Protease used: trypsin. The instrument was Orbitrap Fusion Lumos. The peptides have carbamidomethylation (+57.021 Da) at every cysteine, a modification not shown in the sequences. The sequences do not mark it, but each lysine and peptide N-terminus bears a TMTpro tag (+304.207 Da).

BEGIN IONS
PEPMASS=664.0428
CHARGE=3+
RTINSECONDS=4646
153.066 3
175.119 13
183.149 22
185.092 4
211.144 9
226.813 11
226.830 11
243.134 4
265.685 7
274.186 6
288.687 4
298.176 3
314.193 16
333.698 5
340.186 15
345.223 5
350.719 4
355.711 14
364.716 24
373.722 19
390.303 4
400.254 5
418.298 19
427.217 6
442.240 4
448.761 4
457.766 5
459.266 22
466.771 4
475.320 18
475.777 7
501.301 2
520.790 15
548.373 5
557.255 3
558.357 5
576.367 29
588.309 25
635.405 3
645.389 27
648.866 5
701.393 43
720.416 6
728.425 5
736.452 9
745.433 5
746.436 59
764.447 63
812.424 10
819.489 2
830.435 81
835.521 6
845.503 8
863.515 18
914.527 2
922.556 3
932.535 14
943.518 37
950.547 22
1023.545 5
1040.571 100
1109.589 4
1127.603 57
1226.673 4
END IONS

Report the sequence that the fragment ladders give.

Precursor at m/z 664.0428 and 3+, hence neutral mass 1989.107 Da.

y series, C-terminal end first, starting from the mass of water plus a proton (19.018):
y1 175.119: +156.101 = R
y2 274.186: +99.067 = V
y3 345.223: +71.037 = A
y4 459.266: +114.043 = N
y5 588.309: +129.043 = E
y6 701.393: +113.084 = L/I
y7 830.435: +129.042 = E
y8 943.518: +113.083 = L/I
y9 1040.571: +97.053 = P
y10 1127.603: +87.032 = S
y11 1226.673: +99.070 = V
From the final y ion to the whole peptide (MH+): 763.44 = a gap that this step does not resolve

b series read N-terminus first; origin at a proton (1.007):
b1 418.298: +417.291 = L/I with the terminal +304.21
b2 475.320: +57.022 = G
b3 576.367: +101.047 = T
b5 764.447: +188.080 = a gap that could be G + M, or S + T
b6 863.515: +99.068 = V
b7 950.547: +87.032 = S

Together the steps give LGT{188.080}VSPLELENAVR, with each open stretch written as its mass. Leu and Ile weigh the same, so both are written L.

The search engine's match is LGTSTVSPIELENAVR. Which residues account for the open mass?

ST accounts for the 188.080 gap (calc. 188.080).
Whole peptide: calculated 1989.107 Da, measured 1989.107.

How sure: near certain
Labelled peaks: y(1) = 175.119; int. PI-CO = 183.149; int. SP = 185.092; int. PI = 211.144; int. IE = 243.134; y(2) = 274.186; int. SPI = 298.176; int. PIE = 340.186; y(3) = 345.223; a(1) = 390.303; b(1) = 418.298; int. SPIE = 427.217; y(4)-NH3 = 442.240; y(4) = 459.266; b(2) = 475.320; y(9)^2 = 520.790; a(3) = 548.373; b(3)-H2O = 558.357; b(3) = 576.367; y(5) = 588.309; b(4)-H2O = 645.389; y(6) = 701.393; a(5) = 736.452; b(5)-H2O = 746.436; b(5) = 764.447; y(7)-H2O = 812.424; y(7) = 830.435; a(6) = 835.521; b(6)-H2O = 845.503; b(6) = 863.515; a(7) = 922.556; b(7)-H2O = 932.535; y(8) = 943.518; b(7) = 950.547; y(9)-NH3 = 1023.545; y(9) = 1040.571; y(10)-H2O = 1109.589; y(10) = 1127.603; y(11) = 1226.673